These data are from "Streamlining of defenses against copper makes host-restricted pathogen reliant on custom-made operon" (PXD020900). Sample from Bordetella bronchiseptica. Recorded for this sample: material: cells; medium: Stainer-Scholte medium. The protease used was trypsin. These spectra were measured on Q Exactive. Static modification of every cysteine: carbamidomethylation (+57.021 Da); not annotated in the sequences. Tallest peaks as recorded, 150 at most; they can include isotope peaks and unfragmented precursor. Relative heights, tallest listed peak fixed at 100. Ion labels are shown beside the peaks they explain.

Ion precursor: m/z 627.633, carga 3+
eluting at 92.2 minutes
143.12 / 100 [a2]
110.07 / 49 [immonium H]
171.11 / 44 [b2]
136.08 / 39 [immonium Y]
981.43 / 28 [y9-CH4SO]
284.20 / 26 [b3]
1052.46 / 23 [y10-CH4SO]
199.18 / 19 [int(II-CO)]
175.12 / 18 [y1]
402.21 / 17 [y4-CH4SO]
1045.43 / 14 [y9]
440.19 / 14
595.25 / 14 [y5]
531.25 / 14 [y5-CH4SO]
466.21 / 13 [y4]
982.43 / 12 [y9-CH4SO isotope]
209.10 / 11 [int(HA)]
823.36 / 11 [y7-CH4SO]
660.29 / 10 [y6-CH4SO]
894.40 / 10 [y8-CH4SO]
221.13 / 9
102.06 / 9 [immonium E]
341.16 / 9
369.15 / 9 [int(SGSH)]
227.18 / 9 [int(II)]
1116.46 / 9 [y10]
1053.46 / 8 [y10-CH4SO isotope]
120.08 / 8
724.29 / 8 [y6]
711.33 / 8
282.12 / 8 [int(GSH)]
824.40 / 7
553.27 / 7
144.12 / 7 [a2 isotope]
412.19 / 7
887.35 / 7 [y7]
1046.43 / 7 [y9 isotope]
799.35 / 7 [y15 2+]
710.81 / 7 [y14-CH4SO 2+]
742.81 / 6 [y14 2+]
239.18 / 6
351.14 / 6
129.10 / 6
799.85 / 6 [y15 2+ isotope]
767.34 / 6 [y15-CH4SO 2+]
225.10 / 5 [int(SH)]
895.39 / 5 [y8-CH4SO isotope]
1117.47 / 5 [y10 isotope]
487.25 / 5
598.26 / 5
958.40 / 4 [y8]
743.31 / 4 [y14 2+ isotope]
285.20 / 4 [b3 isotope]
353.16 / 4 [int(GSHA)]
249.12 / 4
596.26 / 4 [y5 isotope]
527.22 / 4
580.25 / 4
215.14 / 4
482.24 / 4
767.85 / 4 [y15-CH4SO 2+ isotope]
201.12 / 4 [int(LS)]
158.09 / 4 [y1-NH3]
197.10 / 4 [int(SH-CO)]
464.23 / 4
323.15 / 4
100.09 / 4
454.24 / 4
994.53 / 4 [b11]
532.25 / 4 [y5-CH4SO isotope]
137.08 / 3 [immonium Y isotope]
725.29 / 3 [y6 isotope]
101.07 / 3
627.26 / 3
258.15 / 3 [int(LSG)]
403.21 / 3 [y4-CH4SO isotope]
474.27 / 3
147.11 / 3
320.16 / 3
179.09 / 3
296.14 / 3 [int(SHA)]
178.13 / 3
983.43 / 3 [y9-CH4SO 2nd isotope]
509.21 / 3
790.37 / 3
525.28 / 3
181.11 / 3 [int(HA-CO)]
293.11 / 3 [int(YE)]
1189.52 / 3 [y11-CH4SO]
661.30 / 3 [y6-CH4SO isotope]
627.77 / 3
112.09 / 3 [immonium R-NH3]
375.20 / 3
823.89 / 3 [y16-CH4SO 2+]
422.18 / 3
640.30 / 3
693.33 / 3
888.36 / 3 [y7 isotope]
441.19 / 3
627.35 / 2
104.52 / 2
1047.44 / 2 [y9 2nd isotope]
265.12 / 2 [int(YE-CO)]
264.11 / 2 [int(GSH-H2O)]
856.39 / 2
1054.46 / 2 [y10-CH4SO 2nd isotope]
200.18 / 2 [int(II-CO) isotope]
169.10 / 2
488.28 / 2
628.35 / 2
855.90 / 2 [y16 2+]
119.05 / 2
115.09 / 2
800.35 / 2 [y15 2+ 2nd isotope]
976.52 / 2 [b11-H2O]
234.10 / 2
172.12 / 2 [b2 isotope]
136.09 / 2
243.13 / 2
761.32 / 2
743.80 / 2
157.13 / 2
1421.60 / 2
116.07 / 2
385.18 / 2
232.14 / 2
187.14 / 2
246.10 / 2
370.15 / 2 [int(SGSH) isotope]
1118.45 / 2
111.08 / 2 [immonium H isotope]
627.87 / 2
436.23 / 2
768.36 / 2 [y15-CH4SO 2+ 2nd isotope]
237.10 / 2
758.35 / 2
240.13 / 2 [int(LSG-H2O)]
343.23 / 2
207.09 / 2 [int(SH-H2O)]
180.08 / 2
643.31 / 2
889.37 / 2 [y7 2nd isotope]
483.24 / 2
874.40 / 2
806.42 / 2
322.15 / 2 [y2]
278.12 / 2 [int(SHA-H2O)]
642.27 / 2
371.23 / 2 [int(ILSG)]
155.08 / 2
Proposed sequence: GIILSGSHASAYEEGSM[+15.9949]R
Match confidence: 0.99
Mods: oxidation on M17
Monoisotopic mass: 1879.8734 Da
Bonds covered: 12 of 17
Residues the ladder does not order: G1-I2, S5-H8, G15-S16